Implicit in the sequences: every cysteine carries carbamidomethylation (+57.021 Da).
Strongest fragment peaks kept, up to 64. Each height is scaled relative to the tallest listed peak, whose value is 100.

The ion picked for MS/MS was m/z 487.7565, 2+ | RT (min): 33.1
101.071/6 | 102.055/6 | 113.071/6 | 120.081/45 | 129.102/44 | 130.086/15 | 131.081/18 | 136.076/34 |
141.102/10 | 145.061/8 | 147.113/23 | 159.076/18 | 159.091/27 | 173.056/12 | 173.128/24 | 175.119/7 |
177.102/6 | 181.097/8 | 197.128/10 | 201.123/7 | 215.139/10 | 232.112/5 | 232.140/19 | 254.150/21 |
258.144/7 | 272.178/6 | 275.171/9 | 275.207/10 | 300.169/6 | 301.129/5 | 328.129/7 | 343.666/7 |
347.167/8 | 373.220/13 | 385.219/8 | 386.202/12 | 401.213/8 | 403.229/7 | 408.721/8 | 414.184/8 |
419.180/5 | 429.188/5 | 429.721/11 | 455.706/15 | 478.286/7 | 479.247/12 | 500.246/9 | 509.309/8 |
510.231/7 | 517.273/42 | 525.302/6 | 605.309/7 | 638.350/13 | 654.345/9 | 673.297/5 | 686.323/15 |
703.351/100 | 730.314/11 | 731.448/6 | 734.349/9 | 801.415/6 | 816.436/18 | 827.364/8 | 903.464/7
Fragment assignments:
mz,ion
147.113,y(1)
275.171,y(2)
403.229,y(3)
517.273,y(4)
703.351,y(5)
816.436,y(6)
408.721,y(6)^2
903.464,y(7)
159.076,b(2)
129.102,y(1)-H2O
130.086,y(1)-NH3
258.144,y(2)-NH3
385.219,y(3)-H2O
386.202,y(3)-NH3
500.246,y(4)-NH3
686.323,y(5)-NH3
343.666,y(5)-NH3^2
254.150,b(3)-H2O
131.081,a(2)
479.247,p-NH3^2
173.128,internal-SI-CO
201.123,internal-SI
300.169,internal-IW
301.129,internal-WN
429.188,internal-WNQ
101.071,imm. Q
159.091,imm. W
Assignment: ASIWNQQK
Confidence in the match: firm
Alternatives: none
Mods: none
Molecular formula: C43H67N13O13
Calculated monoisotopic mass: 973.4981 Da
Mass error: +0.3 ppm
Intensity explained: 56%
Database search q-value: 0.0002

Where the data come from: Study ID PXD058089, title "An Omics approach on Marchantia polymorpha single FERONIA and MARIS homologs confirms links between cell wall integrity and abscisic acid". The sample is from Marchantia polymorpha. Experimental condition: run type: fraction series; material: thallus with rhizoids; pooled conditions: Tak-1, Tak-2, Mpfer-1, Mpmri-1; extract: strong cation exchange fractionation; fraction: SCX fraction 7. Enzymatic digestion was performed using trypsin. Acquisition details: instrument Q Exactive Plus, fragmentation HCD.